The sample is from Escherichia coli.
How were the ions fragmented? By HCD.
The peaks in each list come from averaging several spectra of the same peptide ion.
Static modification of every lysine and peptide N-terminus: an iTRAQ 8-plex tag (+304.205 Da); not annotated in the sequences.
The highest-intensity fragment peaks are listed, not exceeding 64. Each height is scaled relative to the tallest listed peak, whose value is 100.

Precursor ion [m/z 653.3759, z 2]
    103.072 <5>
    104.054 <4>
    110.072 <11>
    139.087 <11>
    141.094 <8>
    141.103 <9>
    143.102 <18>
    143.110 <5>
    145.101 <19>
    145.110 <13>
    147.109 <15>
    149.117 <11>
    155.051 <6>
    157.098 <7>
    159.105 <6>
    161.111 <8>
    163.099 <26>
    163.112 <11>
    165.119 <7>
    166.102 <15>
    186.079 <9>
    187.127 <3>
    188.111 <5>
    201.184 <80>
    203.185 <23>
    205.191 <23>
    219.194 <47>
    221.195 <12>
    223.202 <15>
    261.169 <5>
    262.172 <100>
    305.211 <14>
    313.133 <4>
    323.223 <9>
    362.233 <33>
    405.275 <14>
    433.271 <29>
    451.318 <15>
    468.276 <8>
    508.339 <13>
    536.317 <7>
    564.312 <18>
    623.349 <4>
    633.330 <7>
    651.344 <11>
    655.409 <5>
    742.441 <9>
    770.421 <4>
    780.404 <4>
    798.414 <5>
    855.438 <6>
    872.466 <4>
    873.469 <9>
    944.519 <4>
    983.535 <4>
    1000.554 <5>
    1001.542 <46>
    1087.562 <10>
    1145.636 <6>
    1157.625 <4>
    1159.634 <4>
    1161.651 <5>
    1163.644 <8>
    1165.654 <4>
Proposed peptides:
* GAMSFGK, probability 99%
Modifications: only the fixed ones | Chemical formula: C44[13C]14H96N14[15N]2O15S | Calculated monoisotopic mass: 1304.7372 Da | Bonds covered: 6 of 6 | Source protein: ATP-dependent zinc metalloprotease FtsH (ftsH, P0AAI3) | Position in protein: 130-136 | Organism: Escherichia coli | Residues the ladder does not order: none
Matched peaks: b1 362.233, b2 433.271, b3 564.312, y1 451.318, a2 405.275, cleaved tag 305.211, y2 508.339, b4 651.344, y4 742.441, b4-H2O 633.330, a3 536.317, b6 855.438, b5 798.414, y3 655.409, Imm-M 104.054, a5 770.421, a4 623.349, y6 944.519, b5-H2O 780.404